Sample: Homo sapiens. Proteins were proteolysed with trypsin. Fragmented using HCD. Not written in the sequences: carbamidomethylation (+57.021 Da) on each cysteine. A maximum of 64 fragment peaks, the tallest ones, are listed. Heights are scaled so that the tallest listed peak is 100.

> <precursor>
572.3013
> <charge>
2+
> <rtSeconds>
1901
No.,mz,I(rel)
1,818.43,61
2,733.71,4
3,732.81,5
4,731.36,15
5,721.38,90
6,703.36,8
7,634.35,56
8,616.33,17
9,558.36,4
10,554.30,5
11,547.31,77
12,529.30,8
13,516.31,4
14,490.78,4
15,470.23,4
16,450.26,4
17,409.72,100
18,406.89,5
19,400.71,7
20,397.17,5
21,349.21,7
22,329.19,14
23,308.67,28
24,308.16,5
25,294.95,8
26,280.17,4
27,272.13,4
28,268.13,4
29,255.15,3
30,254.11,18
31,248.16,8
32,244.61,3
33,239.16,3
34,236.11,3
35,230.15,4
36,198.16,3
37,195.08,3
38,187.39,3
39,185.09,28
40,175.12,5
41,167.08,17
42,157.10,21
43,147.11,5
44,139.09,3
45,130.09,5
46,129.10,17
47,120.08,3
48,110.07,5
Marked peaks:
147.11  y1 +K
248.16  y2 +T
349.21  y3 +T
450.26  y4 +T
547.31  y5 +P
634.35  y6 +S
721.38  y7 +S
818.43  y8 +P
409.72  y8++
129.10  y1-H2O
130.09  y1-NH3
230.15  y2-H2O
529.30  y5-H2O
616.33  y6-H2O
308.67  y6-H2O++
400.71  y8-H2O++
195.08  b2-H2O
308.16  b3-H2O
185.09  a2
254.11  int(PSS-H2O)
272.13  int(PSS)
470.23  int(PSSPT)
Candidates: {"[Gln->pyro-Glu]-QTLPSSPTTTK": "99%"}
Molecular formula: C49H82N12O19; Monoisotopic mass: 1142.5819 Da; Matched intensity: 77%; Bond coverage: 8 of 10; Protein match: RNA-binding protein Nova-1 (NOVA1, P51513); Position in protein: 149-159; Residues the ladder does not order: Q1-L3